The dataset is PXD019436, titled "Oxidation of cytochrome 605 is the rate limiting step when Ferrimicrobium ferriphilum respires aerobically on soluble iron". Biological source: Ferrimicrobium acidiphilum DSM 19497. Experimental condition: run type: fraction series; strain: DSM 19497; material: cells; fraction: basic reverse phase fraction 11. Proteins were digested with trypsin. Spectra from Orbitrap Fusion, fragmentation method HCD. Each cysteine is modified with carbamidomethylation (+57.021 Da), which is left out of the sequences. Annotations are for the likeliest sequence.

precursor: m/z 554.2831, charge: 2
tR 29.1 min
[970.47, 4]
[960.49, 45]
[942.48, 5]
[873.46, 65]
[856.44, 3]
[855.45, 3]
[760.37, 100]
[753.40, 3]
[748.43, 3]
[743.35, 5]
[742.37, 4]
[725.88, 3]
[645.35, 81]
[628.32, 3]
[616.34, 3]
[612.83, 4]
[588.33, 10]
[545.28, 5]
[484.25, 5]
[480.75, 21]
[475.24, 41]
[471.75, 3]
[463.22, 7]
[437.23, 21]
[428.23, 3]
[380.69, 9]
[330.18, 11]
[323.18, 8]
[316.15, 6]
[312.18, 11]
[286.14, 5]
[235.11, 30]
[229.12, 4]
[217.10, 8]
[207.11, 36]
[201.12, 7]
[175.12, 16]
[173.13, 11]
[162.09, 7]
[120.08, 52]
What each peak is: 175.12 (y1) | 312.18 (y2) | 475.24 (y3) | 588.33 (y4) | 645.35 (y5) | 323.18 (y5++) | 760.37 (y6) | 380.69 (y6++) | 873.46 (y7) | 437.23 (y7++) | 960.49 (y8) | 480.75 (y8++) | 235.11 (b2) | 463.22 (b4) | 628.32 (y5-NH3) | 742.37 (y6-H2O) | 743.35 (y6-NH3) | 855.45 (y7-H2O) | 856.44 (y7-NH3) | 428.23 (y7-H2O++) | 942.48 (y8-H2O) | 471.75 (y8-H2O++) | 217.10 (b2-H2O) | 330.18 (b3-H2O) | 207.11 (a2) | 545.28 (parent-H2O++) | 173.13 (internal-SL-CO) | 201.12 (internal-SL) | 229.12 (internal-LD) | 286.14 (internal-LDG) | 316.15 (internal-SLD) | 120.08 (imm. F)
Sequence: FSLDGIYHR, very high
Modifications: none | Calculated monoisotopic mass: 1106.5509 Da | Error: +0.7 ppm | Bonds covered: 8 of 8 | Protein: Permease for cytosine/purine, uracil, thiamine, allantoin (FEAC_11380, A0A0D8FXL2) | Position in protein: 395-403